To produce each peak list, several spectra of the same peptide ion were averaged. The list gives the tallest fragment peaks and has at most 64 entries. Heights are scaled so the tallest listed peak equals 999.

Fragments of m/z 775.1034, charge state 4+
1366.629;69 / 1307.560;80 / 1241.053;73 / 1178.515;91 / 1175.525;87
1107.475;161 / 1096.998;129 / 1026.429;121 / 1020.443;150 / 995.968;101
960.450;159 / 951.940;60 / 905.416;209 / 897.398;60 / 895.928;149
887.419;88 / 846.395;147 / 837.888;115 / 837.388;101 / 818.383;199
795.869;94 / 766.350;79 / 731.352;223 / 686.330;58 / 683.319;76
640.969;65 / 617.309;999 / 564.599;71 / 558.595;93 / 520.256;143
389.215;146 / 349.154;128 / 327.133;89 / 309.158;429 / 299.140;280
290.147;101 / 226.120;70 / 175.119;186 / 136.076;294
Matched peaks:
175.119: y(1)
290.147: y(2)
389.215: y(3)
520.256: y(4)
617.309: y(5)
309.158: y(5)^2
731.352: y(6)
818.383: y(7)
905.416: y(8)
1020.443: y(9)
1107.475: y(10)
1178.515: y(11)
1307.560: y(12)
327.133: b(2)
1026.429: b(8)
683.319: b(11)^2
795.869: b(13)^2
846.395: b(14)^2
564.599: b(14)^3
895.928: b(15)^2
960.450: b(16)^2
995.968: b(17)^2
1096.998: b(19)^2
1241.053: b(22)^2
837.388: b(14)-18^2
837.888: b(14)-17^2
951.940: b(16)-17^2
1175.525: b(21)-17^2
299.140: a(2)
226.120: internal PQ
136.076: imm Y
Putative IDs:
* YYNNDAREPKNPQTVEASDSSNPMVDR: confident
Mods: none
Chemical formula: C128H197N39O49S
Calculated mass: 3096.3843 Da
Explained intensity: 89%
Bond coverage: 17 of 26
Order not shown by the fragments: N3-E8, P9-N11, P12-Q13

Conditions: Organism of origin: Escherichia coli. Fragmentation | HCD.